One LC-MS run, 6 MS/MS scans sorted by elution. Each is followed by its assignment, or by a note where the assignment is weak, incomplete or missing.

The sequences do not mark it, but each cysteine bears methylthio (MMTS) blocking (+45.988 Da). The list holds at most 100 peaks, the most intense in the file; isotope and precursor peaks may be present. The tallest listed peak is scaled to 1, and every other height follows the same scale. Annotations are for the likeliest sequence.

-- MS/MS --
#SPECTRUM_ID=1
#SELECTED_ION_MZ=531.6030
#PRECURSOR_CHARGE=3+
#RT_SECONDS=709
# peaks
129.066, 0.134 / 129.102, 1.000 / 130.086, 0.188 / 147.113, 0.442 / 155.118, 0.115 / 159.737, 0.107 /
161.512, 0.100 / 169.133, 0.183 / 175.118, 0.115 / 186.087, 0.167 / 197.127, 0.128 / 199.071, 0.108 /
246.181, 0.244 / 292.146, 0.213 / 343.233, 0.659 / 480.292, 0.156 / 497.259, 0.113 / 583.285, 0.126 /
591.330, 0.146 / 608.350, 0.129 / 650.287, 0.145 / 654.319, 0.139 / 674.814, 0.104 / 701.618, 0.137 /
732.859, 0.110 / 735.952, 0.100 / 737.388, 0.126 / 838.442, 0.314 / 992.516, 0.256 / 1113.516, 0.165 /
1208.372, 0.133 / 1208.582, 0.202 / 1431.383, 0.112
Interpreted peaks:
147.113,y1 +K
246.181,y2 +V
343.233,y3 +P
480.292,y4 +H
608.350,y5 +Q
737.388,y6 +E
838.442,y7 +T
1208.582,y11
732.859,y14(2+) +AGQ
583.285,b6
292.146,b6(2+)
654.319,b7 +A
1113.516,b11
129.102,y1-H2O
130.086,y1-NH3
591.330,y5-NH3
992.516,y9-H2O
129.066,AG internal
169.133,PV-CO internal
186.087,GQ internal
197.127,PV internal
199.071,S[Dehydrated]E internal
Proposed sequence: KAGQS[Dehydrated]EATTEQHPVK
Assignment confidence: possible
Other possibilities: KAGQSE[Dehydrated]ATTEQHPVK, unlikely; KAGQSEAT[Dehydrated]TEQHPVK, unlikely

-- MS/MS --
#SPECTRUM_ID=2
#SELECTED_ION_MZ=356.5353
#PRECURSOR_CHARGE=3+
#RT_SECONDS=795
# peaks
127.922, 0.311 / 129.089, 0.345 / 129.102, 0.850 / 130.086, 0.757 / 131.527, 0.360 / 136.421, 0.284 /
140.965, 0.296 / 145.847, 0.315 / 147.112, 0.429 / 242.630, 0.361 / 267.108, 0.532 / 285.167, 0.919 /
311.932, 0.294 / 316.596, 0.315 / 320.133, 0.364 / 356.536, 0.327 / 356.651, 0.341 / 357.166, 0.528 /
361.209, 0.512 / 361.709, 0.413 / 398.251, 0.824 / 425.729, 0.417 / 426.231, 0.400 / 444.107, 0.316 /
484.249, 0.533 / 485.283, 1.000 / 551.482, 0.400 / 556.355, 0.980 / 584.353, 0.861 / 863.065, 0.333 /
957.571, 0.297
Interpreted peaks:
147.112,y1 +K
484.249,y4 +HEA
242.630,y4(2+)
285.167,b2 +RQ
398.251,b3 +L
485.283,b4 +S
584.353,b5 +V
361.209,b6(2+) +H
425.729,b7(2+) +E
129.102,y1-H2O
130.086,y1-NH3
556.355,a5
356.536,precursor(3+)
267.108,HE internal
361.709,b6(2+) M+1
426.231,b7(2+) M+1
Proposed sequence: RQLSVHEAK
Assignment confidence: confident
Other possibilities: none found
Source protein: dynamin GTPase (AXG93_1838s1110, A0A176WGT2)

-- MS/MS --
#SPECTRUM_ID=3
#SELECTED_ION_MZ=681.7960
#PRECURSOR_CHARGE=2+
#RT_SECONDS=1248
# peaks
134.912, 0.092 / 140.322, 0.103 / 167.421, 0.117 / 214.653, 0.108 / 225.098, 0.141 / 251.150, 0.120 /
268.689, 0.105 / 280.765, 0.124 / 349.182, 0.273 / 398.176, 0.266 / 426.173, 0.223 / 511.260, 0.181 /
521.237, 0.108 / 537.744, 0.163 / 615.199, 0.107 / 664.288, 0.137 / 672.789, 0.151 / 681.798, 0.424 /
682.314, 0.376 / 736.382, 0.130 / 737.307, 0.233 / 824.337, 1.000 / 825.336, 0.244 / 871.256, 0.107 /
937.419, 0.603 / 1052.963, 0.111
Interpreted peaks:
349.182,y3 +SSR
737.307,y7
824.337,y8 +S
937.419,y9 +L
537.744,y10(2+) +H
426.173,b4
398.176,a4
672.789,precursor-H2O(2+)
681.798,precursor(2+)
225.098,SH internal
251.150,HL internal
825.336,y8 M+1
Proposed sequence: SNSHLSSGEDSSR
Assignment confidence: probable
Other possibilities: none found
Source protein: NPH3 domain-containing protein (Mp_5g17270, A0AAF6BJA3)

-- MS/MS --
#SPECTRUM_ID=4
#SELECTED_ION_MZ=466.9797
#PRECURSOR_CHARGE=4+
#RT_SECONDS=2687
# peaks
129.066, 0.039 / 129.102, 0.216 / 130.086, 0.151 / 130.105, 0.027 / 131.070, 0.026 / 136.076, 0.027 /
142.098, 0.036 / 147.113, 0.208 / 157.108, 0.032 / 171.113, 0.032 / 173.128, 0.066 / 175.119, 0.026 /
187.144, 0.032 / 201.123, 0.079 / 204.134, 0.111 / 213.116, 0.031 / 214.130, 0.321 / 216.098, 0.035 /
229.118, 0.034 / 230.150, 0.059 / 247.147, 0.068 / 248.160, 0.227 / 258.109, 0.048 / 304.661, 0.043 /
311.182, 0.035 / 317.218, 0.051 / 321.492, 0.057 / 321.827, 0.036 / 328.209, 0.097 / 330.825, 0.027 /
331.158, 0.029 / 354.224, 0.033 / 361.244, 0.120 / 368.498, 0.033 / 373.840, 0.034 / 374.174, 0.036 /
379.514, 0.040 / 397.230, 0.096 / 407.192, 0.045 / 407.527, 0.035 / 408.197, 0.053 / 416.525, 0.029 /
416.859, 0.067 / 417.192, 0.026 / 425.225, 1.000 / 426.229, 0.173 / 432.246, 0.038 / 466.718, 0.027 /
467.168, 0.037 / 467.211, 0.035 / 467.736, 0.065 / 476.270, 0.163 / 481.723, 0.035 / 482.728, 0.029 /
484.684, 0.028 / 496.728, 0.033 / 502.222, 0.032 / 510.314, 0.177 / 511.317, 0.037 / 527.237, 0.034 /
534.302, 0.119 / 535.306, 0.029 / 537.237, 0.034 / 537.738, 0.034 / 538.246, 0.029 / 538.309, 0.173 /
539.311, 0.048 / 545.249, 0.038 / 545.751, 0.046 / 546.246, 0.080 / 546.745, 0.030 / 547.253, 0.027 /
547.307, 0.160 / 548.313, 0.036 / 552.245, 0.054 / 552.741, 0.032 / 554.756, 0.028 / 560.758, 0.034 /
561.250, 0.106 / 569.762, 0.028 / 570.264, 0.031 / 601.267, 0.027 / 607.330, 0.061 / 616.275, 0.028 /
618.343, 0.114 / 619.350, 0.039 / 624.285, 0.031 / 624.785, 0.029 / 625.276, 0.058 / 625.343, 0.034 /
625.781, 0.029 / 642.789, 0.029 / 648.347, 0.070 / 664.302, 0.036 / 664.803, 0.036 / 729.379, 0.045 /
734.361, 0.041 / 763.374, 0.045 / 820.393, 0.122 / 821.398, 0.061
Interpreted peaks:
147.113,y1 +K
248.160,y2 +T
361.244,y3 +L
476.270,y4 +D
547.307,y5 +A
618.343,y6 +A
664.302,y12(2+)
214.130,b2 +RG
311.182,b3 +P
425.225,b4 +N
213.116,b4(2+)
538.309,b5 +I
625.343,b6 +S
624.285,b11(2+)
129.102,y1-H2O
130.086,y1-NH3
230.150,y2-H2O
729.379,y7-NH3
408.197,b4-NH3
607.330,b6-H2O
304.661,b6-NH3(2+)
397.230,a4
510.314,a5
173.128,IS-CO internal
201.123,IS internal
216.098,SQ internal
229.118,DL internal
258.109,AAD internal
130.105,y1-H2O M+1
426.229,b4 M+1
511.317,a5 M+1
539.311,b5 M+1
548.313,y5 M+1
619.350,y6 M+1
624.785,b11(2+) M+1
664.803,y12(2+) M+1
Proposed sequence: RGPNISQQSEQAADLTK plus a sodium ion in place of a proton (+21.982 Da), site not determined
Assignment confidence: probable
Other possibilities: none found

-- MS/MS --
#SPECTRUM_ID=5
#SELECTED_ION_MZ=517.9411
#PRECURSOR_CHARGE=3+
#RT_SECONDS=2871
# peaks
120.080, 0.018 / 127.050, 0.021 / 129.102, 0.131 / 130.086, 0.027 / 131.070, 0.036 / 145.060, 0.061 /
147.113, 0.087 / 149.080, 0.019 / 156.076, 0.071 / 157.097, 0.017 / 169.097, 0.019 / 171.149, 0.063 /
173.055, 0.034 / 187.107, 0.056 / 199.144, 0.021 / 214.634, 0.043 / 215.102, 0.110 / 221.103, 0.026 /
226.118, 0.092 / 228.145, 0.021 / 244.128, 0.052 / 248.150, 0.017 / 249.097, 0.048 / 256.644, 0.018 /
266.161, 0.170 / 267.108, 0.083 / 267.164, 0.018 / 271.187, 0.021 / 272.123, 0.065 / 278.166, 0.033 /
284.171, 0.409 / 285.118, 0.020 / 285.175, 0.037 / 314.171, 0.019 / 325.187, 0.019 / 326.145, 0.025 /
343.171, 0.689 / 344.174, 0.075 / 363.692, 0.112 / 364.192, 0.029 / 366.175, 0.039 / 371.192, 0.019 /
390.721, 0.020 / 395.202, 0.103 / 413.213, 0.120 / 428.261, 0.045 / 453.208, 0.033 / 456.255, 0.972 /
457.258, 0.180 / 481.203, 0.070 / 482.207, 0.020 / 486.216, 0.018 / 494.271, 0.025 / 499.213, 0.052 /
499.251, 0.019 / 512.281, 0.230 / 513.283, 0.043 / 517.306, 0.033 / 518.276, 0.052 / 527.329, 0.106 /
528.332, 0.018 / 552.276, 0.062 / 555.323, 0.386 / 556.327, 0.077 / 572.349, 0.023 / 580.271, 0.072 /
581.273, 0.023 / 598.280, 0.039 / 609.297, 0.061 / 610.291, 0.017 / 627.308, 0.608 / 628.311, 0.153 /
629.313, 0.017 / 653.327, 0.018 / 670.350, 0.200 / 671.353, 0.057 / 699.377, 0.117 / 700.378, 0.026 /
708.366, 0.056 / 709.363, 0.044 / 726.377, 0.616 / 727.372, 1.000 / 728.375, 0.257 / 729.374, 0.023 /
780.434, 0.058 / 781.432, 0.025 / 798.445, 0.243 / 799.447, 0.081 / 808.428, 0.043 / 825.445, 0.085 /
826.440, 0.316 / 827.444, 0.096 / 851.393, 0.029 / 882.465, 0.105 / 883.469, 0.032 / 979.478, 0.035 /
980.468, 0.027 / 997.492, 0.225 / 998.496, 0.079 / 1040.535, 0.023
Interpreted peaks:
147.113,y1 +K
284.171,y2 +H
413.213,y3 +E
512.281,y4 +V
256.644,y4(2+)
627.308,y5 +D
726.377,y6 +V
363.692,y6(2+)
825.445,y7 +V
882.465,y8 +G
997.492,y9 +N[Deamidated]
499.251,y9(2+)
228.145,b2 +RA
343.171,b3 +D
456.255,b4 +I
555.323,b5 +V
278.166,b5(2+)
670.350,b6 +N[Deamidated]
727.372,b7 +G
826.440,b8 +V
1040.535,b10 +VD
129.102,y1-H2O
130.086,y1-NH3
266.161,y2-H2O
395.202,y3-H2O
494.271,y4-H2O
609.297,y5-H2O
708.366,y6-H2O
979.478,y9-H2O
980.468,y9-NH3
326.145,b3-NH3
653.327,b6-NH3
808.428,b8-H2O
428.261,a4
527.329,a5
699.377,a7
798.445,a8
145.060,N[Deamidated]G-CO internal
157.097,GV internal
171.149,VV-CO internal
173.055,N[Deamidated]G internal
187.107,VN[Deamidated]-CO internal
199.144,VV internal
215.102,VN[Deamidated] internal
249.097,EH-H2O internal
267.108,EH internal
272.123,VN[Deamidated]G internal
314.171,VVD internal
366.175,VEH internal
371.192,VN[Deamidated]GV internal
481.203,DVEH internal
267.164,y2-H2O M+1
285.175,y2 M+1
344.174,b3 M+1
364.192,y6(2+) M+1
457.258,b4 M+1
482.207,DVEH internal M+1
513.283,y4 M+1
528.332,a5 M+1
556.327,b5 M+1
628.311,y5 M+1
629.313,y5 M+2
671.353,b6 M+1
700.378,a7 M+1
709.363,y6-H2O M+1
728.375,b7 M+1
729.374,b7 M+2
799.447,a8 M+1
827.444,b8 M+1
883.469,y8 M+1
998.496,y9 M+1
Proposed sequence: RADIVN[Deamidated]GVVDVEHK
Assignment confidence: confident
Other possibilities: none found

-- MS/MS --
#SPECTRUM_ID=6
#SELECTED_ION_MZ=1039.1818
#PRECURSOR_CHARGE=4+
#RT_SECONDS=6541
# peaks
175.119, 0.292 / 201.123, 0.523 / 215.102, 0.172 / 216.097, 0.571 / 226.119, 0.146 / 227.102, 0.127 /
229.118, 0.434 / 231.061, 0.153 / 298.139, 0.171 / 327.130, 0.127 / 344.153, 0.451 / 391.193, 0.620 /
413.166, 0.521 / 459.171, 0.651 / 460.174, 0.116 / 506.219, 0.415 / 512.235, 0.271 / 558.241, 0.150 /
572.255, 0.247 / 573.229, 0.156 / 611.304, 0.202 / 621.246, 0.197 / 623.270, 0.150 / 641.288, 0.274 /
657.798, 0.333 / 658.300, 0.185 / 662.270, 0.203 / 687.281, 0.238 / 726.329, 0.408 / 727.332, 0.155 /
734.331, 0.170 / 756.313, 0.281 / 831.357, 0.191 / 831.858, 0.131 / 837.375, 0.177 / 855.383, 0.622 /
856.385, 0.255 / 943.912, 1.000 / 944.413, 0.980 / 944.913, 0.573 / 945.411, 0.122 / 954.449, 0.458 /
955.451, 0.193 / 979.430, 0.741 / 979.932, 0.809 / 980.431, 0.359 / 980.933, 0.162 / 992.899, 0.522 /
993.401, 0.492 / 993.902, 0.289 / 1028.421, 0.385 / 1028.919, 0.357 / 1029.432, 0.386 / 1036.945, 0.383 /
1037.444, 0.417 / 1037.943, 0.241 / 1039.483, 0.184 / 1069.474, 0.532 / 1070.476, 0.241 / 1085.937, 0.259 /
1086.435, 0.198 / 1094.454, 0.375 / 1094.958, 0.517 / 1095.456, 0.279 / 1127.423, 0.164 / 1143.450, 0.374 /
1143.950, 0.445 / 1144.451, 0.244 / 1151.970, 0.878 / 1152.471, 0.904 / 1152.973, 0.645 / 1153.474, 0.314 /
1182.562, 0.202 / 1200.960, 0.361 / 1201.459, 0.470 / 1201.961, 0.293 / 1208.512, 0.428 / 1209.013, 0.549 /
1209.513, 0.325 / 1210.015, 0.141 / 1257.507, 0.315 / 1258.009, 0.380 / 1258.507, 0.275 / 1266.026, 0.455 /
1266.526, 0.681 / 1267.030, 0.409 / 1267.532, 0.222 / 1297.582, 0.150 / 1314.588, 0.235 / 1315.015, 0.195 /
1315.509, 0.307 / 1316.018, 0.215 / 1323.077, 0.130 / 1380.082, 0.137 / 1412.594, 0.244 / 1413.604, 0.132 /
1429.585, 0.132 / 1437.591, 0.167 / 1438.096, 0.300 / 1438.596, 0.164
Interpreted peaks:
175.119,y1 +R
391.193,y3 +SE
506.219,y4 +D
621.246,y5 +D
734.331,y6 +I
1127.423,y9 +PES[Phospho]
992.899,y16(2+)
662.270,y16(3+)
1028.421,y17(2+) +A
1085.937,y18(2+) +D
1143.450,y19(2+) +D
1200.960,y20(2+) +D
1257.507,y21(2+) +L
1315.015,y22(2+) +D
216.097,b2 +SQ
344.153,b3 +Q
641.288,b6 +PEA
756.313,b7 +D
855.383,b8 +V
954.449,b9 +V
1069.474,b10 +D
1182.562,b11 +I
1297.582,b12 +D
1314.588,y11-H3PO4
657.798,y11-H3PO4(2+)
831.357,y14-H3PO4(2+)
943.912,y16-H3PO4(2+)
979.430,y17-H3PO4(2+)
1036.945,y18-H3PO4(2+)
1094.454,y19-H3PO4(2+)
1151.970,y20-H3PO4(2+)
1208.512,y21-H3PO4(2+)
1266.026,y22-H3PO4(2+)
1380.082,y24-H3PO4(2+)
1437.591,y25-H3PO4(2+)
327.130,b3-NH3
837.375,b8-H2O
201.123,DI-CO internal
215.102,DV internal
226.119,QP internal
227.102,PE internal
229.118,DI internal
231.061,DD internal
298.139,PEA internal
413.166,PEAD internal
459.171,DIDD internal
512.235,PEADV internal
573.229,PQTMD internal
611.304,PEADVV internal
460.174,DIDD internal M+1
658.300,y11-H3PO4(2+) M+1
831.858,y14-H3PO4(2+) M+1
856.385,b8 M+1
944.413,y16-H3PO4(2+) M+1
944.913,y16-H3PO4(2+) M+2
945.411,y16-H3PO4(2+) M+3
955.451,b9 M+1
979.932,y17-H3PO4(2+) M+1
980.431,y17-H3PO4(2+) M+2
980.933,y17-H3PO4(2+) M+3
993.401,y16(2+) M+1
993.902,y16(2+) M+2
1028.919,y17(2+) M+1
1037.444,y18-H3PO4(2+) M+1
1037.943,y18-H3PO4(2+) M+2
1070.476,b10 M+1
1086.435,y18(2+) M+1
1094.958,y19-H3PO4(2+) M+1
1095.456,y19-H3PO4(2+) M+2
1143.950,y19(2+) M+1
1144.451,y19(2+) M+2
1152.471,y20-H3PO4(2+) M+1
1152.973,y20-H3PO4(2+) M+2
1153.474,y20-H3PO4(2+) M+3
1201.459,y20(2+) M+1
1201.961,y20(2+) M+2
1209.013,y21-H3PO4(2+) M+1
1209.513,y21-H3PO4(2+) M+2
1210.015,y21-H3PO4(2+) M+3
1258.009,y21(2+) M+1
1258.507,y21(2+) M+2
1266.526,y22-H3PO4(2+) M+1
1267.030,y22-H3PO4(2+) M+2
1267.532,y22-H3PO4(2+) M+3
1315.509,y22(2+) M+1
1316.018,y22(2+) M+2
1438.096,y25-H3PO4(2+) M+1
1438.596,y25-H3PO4(2+) M+2
Proposed sequence: SQQPEADVVDIDDLDLDDDAPQTMDERPES[Phospho]IDDSER
Assignment confidence: confident
Other possibilities: none found
Source protein: non-specific serine/threonine protein kinase (AXG93_2587s1380, A0A176WSA1)

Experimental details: Origin (species): Marchantia polymorpha. Protease for the digest: trypsin. Recorded with HCD fragmentation (instrument: Orbitrap Exploris 480).